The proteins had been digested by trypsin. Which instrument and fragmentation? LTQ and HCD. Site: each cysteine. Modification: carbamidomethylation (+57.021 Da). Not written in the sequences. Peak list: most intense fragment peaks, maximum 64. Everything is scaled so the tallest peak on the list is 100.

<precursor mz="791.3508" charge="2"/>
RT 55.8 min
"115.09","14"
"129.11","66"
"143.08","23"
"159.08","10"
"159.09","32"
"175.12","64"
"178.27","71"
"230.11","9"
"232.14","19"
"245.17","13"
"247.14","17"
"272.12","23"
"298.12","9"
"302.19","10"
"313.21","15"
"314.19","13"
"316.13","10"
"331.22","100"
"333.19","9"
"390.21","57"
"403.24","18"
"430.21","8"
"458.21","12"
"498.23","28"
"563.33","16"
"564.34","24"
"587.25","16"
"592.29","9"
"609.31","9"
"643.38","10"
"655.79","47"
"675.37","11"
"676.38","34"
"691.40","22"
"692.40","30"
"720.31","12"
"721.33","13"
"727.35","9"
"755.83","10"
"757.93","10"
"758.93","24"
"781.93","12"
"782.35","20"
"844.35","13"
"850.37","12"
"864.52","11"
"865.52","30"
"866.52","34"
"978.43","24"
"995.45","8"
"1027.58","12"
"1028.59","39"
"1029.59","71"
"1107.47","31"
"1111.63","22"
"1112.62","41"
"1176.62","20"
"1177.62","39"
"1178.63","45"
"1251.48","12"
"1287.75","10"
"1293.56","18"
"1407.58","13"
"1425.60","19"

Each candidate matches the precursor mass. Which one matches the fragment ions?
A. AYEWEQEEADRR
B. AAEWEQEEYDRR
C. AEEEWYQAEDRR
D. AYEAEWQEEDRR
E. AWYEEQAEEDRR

Best fit: B
b and y ions matched to peaks: 5 for A, 15 for B, 5 for C, 5 for D and 5 for E.

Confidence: 0.99
Labelled peaks: {"331.22": "y(2)", "175.12": "y(1)", "655.79": "y(9)^2", "159.09": "immonium W", "1107.47": "y(8)-NH3", "498.23": "y(7)^2", "978.43": "y(7)-NH3", "143.08": "b(2)", "272.12": "b(3)", "782.35": "p-H2O^2", "1293.56": "y(9)-NH3", "587.25": "b(5)", "313.21": "y(2)-H2O", "115.09": "a(2)", "314.19": "y(2)-NH3", "844.35": "b(7)", "721.33": "y(5)-NH3", "1407.58": "b(11)", "1251.48": "b(10)", "720.31": "y(10)^2", "850.37": "y(6)-NH3", "458.21": "b(4)", "755.83": "y(11)^2", "609.31": "y(4)", "592.29": "y(4)-NH3", "430.21": "a(4)", "995.45": "y(7)"}